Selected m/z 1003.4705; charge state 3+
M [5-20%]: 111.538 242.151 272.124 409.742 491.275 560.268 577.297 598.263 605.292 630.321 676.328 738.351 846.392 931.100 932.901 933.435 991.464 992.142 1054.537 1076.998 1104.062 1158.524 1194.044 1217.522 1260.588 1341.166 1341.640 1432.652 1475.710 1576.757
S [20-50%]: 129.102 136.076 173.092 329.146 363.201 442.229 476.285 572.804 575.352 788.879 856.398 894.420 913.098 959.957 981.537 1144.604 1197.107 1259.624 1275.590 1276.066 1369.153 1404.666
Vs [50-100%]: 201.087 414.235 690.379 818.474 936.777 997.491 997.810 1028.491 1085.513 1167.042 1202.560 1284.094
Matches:
1) AEAGLYAYNHNLDTSEDYYKDVISTR: 99%
PTMs: none
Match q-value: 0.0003
Source protein: Biotin synthase (bioB, F0REQ6)
Location: 145-170
Organism: Cellulophaga lytica
Neutral mass: 3007.390 Da
Cleavage: one end was not made by the enzyme
Stretches of unproven order: A1-E2, N11-L12, S15-E16, S24-R26
Peak assignments:
y3+ 363.201
y4+ 476.285
y5+ 575.352
y6+ 690.379
y7+ 818.474
y7++ 409.742
y8+ 981.537
y8++ 491.275
y9+ 1144.604
y9++ 572.804
y10+ 1259.624
y10++ 630.321
y12+ 1475.710
y12++ 738.351
y13+ 1576.757
y13++ 788.879
y14++ 846.392
y16++ 959.957
y17++ 1028.491
y18++ 1085.513
y19++ 1167.042
y20++ 1202.560
y21++ 1284.094
y23++ 1369.153
y23+++ 913.098
y24++ 1404.666
y24+++ 936.777
b2+ 201.087
b3+ 272.124
b4+ 329.146
b5+ 442.229
b6+ 605.292
b7+ 676.328
b13+ 1432.652
b17++ 932.901
b21++ 1217.522
y15-NH3++ 894.420
y18-NH3++ 1076.998
y19-NH3++ 1158.524
y20-NH3++ 1194.044
y21-NH3++ 1275.590
a2+ 173.092
a5+ 414.235
a6+ 577.297
precursor-NH3+++ 997.810
int. AGL 242.151
imm Y 136.076

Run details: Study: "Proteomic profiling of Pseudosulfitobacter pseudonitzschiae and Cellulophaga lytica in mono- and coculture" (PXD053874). Species listed for the study: Cellulophaga lytica and Pseudosulfitobacter pseudonitzschiae. Recorded for this sample: material: cells from agar colonies; medium: RMAR agar (1.2% agar). The protein sample was treated with trypsin for digestion. MS/MS on Orbitrap Exploris 480, fragmentation by HCD.